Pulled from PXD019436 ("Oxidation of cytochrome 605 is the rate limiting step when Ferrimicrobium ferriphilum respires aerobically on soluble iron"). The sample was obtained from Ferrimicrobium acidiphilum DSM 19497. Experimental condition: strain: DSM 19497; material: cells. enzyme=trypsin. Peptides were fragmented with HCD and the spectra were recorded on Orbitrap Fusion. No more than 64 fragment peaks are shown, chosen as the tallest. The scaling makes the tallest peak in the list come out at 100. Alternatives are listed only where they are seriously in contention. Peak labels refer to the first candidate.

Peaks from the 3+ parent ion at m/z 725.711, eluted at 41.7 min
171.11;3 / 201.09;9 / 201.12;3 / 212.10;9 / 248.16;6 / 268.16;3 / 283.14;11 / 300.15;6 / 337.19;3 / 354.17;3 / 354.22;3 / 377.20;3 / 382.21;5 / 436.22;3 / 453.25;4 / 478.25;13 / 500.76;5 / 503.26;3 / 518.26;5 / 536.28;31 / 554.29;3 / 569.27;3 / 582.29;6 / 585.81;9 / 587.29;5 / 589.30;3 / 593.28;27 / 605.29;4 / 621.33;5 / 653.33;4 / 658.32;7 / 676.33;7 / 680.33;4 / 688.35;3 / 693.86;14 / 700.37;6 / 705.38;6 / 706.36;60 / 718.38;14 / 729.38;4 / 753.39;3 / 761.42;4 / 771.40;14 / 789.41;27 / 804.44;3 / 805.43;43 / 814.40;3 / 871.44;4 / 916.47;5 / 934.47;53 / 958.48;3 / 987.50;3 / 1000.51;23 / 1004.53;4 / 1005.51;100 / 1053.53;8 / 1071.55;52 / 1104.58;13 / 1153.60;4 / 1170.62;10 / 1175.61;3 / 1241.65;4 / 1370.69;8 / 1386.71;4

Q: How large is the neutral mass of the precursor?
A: Computed: 2174.111 Da. Method: (m/z − 1.00728) × 3.

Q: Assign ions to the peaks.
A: 248.16 [y2 +TK]; 478.25 [y4 +TQ[Deamidated]]; 593.28 [y5 +D]; 706.36 [y6 +I]; 805.43 [y7 +V]; 934.47 [y8 +E]; 1005.51 [y9 +A]; 503.26 [y9++]; 1104.58 [y10 +V]; 1175.61 [y11 +A]; 1386.71 [y13 +PN]; 693.86 [y13++]; 729.38 [y14++ +A]; 201.12 [b2 +LS]; 518.26 [b5 +GPY]; 605.29 [b6 +S]; 718.38 [b7 +L]; 789.41 [b8 +A]; 1000.51 [b10 +PN]; 1071.55 [b11 +A]; 1170.62 [b12 +V]; 1241.65 [b13 +A]; 1370.69 [b14 +E]; 688.35 [y6-H2O]; 916.47 [y8-H2O]; 987.50 [y9-H2O]; 337.19 [b4-H2O]; 587.29 [b6-H2O]; 700.37 [b7-H2O]; 771.40 [b8-H2O]; 1053.53 [b11-H2O]; 1153.60 [b12-NH3]; 761.42 [a8]; 171.11 [AV internal]; 201.09 [AE internal]; 212.10 [PN internal]; 283.14 [APN internal]; 300.15 [VAE internal]; 382.21 [PNAV internal]; 453.25 [PNAVA internal]; 582.29 [PNAVAE internal]

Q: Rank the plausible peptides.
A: LSGPYSLAPNAVAEVIDTQ[Deamidated]TK
P(correct): 98%

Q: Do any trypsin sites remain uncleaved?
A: There are none.

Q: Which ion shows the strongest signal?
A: m/z 1005.51 is assigned as y9, that is, the last 9 residues (AEVIDTQTK), charge 1+.